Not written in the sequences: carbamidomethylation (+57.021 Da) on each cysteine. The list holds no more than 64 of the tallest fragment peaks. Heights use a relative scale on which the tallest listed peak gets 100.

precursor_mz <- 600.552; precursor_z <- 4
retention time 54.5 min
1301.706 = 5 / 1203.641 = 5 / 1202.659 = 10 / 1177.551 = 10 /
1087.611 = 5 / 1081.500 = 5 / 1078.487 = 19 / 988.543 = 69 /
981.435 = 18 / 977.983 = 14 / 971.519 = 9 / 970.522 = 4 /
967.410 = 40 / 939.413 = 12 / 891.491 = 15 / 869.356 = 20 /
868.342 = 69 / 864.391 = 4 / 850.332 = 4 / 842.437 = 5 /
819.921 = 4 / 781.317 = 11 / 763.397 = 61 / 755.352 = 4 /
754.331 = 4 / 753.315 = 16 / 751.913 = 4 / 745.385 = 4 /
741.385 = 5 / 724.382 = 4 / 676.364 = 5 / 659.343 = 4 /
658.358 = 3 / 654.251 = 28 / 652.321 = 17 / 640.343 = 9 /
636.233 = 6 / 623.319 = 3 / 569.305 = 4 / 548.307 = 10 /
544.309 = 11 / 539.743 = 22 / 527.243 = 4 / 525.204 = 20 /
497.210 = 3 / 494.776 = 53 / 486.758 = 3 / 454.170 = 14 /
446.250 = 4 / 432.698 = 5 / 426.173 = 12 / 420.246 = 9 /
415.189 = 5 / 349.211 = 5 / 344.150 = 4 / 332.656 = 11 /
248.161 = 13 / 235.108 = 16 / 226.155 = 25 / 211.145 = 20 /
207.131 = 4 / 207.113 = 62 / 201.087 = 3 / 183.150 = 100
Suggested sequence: YAPISGGDHAEVDVPKSQQATTK (0.99)
PTMs: none
Molecular formula: C103H163N29O37
Monoisotopic mass: 2398.1765 Da
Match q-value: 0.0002
Organism: Homo sapiens
Residues the ladder does not order: Y1-A2, P3-I4, G6-D8, H9-E11, V12-D13, T22-K23
Annotation: 183.15 internal PI-CO; 201.09 internal AE; 207.11 a2; 211.15 internal PI; 226.16 internal PK; 235.11 b2; 248.16 y2; 349.21 y3; 420.25 y4; 446.25 y8²⁺; 494.78 y9²⁺; 544.31 y10²⁺; 548.31 y5; 569.31 internal PKSQQ; 623.32 y18³⁺; 640.34 internal PKSQQA; 652.32 y19³⁺; 658.36 y6-H2O; 659.34 y6-NH3; 676.36 y6; 745.39 y7-H2O; 763.40 y7; 819.92 y15²⁺; 891.49 y8; 970.52 y9-H2O; 971.52 y9-NH3; 977.98 y19²⁺; 988.54 y9; 1087.61 y10; 1301.71 y12

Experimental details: The origin of the sample is Homo sapiens. Human articular cartilage from osteoarthritis patients with or without type 2 diabetes was profiled to find protein (and lipid) differences linked to the metabolic osteoarthritis/diabetes phenotype. The proteomic part uses label-free shotgun LC-MS/MS of cartilage digests. Recorded for this sample: material: cartilage; clinical group: osteoarthritis. Cleavage enzyme: trypsin. The mass spectrometer used was Q Exactive, with HCD as the fragmentation method.